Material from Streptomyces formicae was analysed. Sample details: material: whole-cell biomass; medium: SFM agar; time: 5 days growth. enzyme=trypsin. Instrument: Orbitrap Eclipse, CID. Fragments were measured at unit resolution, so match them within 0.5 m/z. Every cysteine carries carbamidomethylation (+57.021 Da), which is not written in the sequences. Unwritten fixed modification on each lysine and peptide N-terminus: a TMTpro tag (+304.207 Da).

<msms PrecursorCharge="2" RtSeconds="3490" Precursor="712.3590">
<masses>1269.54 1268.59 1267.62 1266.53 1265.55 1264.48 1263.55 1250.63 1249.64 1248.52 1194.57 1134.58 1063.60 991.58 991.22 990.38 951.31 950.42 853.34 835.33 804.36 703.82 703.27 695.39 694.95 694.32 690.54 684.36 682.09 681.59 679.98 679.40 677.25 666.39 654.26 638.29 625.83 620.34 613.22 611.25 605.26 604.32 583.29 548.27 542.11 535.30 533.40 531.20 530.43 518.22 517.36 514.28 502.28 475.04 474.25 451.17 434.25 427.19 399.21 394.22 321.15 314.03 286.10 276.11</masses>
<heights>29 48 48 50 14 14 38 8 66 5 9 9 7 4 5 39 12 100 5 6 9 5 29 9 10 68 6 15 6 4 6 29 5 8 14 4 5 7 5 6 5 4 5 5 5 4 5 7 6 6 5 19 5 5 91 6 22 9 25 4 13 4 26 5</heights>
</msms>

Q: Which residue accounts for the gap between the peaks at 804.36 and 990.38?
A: Subtraction gives 186.02, which matches the residue mass of tryptophan (W) (186.08).

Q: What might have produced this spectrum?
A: EWSGADLADR
Est. probability: 0.99

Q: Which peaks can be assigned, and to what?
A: 286.10 = y5-18(2+) | 434.25 = b1 | 474.25 = y4 | 620.34 = b2 | 679.40 = a3 | 703.27 = p-18(2+) | 804.36 = y8 | 835.33 = b5 | 950.42 = b6 | 951.31 = b6 isotope | 990.38 = y9 | 991.22 = y9 isotope | 1063.60 = b7 | 1134.58 = b8 | 1249.64 = b9 | 1250.63 = b9 isotope